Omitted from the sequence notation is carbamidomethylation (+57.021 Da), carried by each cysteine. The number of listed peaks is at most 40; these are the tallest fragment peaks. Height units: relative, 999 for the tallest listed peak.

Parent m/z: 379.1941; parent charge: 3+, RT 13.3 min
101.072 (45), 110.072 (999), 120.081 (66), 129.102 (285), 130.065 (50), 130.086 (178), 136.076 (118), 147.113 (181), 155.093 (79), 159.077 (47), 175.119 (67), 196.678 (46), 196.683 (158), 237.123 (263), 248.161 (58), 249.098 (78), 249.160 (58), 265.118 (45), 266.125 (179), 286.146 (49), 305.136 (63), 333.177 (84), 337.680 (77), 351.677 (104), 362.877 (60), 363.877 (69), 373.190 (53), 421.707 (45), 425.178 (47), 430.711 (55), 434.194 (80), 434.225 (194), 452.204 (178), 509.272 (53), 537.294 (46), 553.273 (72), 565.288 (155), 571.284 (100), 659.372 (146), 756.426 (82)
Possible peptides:
1. HQWIHTGEK - confident, 99%
Modified residues: none
Theoretical neutral mass: 1134.5570 Da
Mass error: +3.0 ppm
Cleavages seen: 7 of 8
Protein: Zinc finger protein 460 (ZNF460, Q14592)
Organism: Homo sapiens
Fragment assignments:
mz,ion
101.072,imm. Q
110.072,imm. H
129.102,y1-H2O
130.086,y1-NH3
147.113,y1
159.077,TG internal
249.098,b2-NH3
266.125,b2
286.146,y5^2+
333.177,y3
351.677,b5^2+
373.190,precursor-H2O^3+
421.707,b7-H2O^2+
425.178,HTGE internal
430.711,b7^2+
434.194,b3-H2O
434.225,y4
452.204,b3
537.294,a4
553.273,y5-H2O
565.288,b4
571.284,y5

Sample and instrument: organism=Homo sapiens. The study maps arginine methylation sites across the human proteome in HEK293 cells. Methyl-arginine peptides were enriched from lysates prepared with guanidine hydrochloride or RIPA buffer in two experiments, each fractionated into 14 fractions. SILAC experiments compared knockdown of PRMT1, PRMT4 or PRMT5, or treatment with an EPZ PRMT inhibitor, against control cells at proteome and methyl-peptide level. Sample conditions: strain: HEK293; material: cells; fraction: 06. Protease used: trypsin. Fragmentation method: HCD.